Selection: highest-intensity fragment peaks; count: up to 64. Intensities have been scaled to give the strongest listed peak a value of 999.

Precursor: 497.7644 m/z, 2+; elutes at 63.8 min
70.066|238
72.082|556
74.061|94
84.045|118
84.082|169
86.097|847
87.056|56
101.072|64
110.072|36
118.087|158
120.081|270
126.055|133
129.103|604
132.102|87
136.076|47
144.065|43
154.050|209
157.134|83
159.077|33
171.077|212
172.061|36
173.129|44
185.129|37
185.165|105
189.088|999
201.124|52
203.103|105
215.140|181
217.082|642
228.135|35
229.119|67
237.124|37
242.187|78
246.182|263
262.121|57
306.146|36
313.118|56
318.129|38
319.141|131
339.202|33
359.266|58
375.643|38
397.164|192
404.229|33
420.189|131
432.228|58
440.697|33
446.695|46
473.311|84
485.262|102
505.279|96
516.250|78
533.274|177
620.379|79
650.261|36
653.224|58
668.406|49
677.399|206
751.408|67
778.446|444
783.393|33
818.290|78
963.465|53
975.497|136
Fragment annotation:
118.087: y1 +V
246.182: y2 +K
359.266: y3 +L
473.311: y4 +N
620.379: y5 +F
677.399: y6 +G
339.202: y6(2+)
778.446: y7 +T
217.082: b2 +SE
318.129: b3 +T
189.088: a2
159.077: internal TG
228.135: internal NL
242.187: internal LK
262.121: internal FN
306.146: internal TGF
319.141: internal GFN
420.189: internal TGFN
432.228: internal GFNL
72.082: imm. V
74.061: imm. T
84.045: imm. E-18
84.082: imm. K-17
86.097: imm. L/I
87.056: imm. N
120.081: imm. F
Potential peptides:
* SETGFNLKV - 0.99
Modifications: none; Molecular formula: C44H71N11O15; Monoisotopic mass: 993.5131 Da; Cleavages seen: 7 of 8; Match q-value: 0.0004; Precursor neutral mass: 993.514 Da

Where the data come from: Sample source (organism): Homo sapiens. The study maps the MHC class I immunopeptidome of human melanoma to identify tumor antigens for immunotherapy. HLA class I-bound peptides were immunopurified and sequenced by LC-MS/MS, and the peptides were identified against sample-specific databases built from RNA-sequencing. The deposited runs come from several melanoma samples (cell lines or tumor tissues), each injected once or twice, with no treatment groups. Sample conditions: extract: MHC class I immunoprecipitated peptides. Digestion: none; peptides measured without protease treatment. Acquisition was done on orbitrap.